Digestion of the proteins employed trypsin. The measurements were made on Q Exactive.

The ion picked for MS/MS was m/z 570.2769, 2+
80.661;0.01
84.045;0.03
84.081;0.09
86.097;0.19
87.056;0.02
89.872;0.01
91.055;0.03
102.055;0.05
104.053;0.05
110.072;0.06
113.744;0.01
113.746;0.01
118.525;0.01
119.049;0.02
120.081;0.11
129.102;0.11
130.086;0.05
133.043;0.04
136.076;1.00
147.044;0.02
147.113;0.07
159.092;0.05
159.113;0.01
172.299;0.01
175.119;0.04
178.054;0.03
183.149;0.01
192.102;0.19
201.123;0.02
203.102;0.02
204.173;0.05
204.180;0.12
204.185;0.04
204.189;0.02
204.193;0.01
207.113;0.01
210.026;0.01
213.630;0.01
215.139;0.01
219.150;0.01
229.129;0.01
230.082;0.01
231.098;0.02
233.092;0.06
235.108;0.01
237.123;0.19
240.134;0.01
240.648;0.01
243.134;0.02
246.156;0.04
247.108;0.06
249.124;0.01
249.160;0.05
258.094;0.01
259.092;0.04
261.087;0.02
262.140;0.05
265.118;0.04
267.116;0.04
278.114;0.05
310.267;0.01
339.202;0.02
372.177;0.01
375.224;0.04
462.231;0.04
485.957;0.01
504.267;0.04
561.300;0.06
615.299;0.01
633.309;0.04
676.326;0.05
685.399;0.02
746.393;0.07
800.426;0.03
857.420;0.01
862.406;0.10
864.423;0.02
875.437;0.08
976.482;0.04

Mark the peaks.
136.076 immonium Y; 86.097 immonium L/I; 237.123 a2; 129.102 y1-H2O; 84.081 immonium K-NH3; 875.437 y7; 746.393 y6; 147.113 y1; 247.108 b2-H2O; 130.086 y1-NH3; 102.055 immonium E; 262.140 y2; 976.482 y8; 265.118 b2; 633.309 y5; 504.267 y4; 375.224 y3; 259.092 int(EE); 84.045 immonium E-H2O; 243.134 int(EL); 203.102 int(TE-CO); 231.098 int(TE); 615.299 y5-H2O; 857.420 y7-H2O; 215.139 int(EL-CO); 372.177 int(ELE)

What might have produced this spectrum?
YTELEELN[+0.9840]K
Confidence: firm, 99%

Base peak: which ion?
The annotation at m/z 136.076 is immonium Y, which stands for the immonium ion of tyrosine.

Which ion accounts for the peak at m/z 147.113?
m/z 147.113: y1, the last residue (K), charge 1+.

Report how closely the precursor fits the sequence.
Expected m/z 570.2770; deviation -0.1 ppm.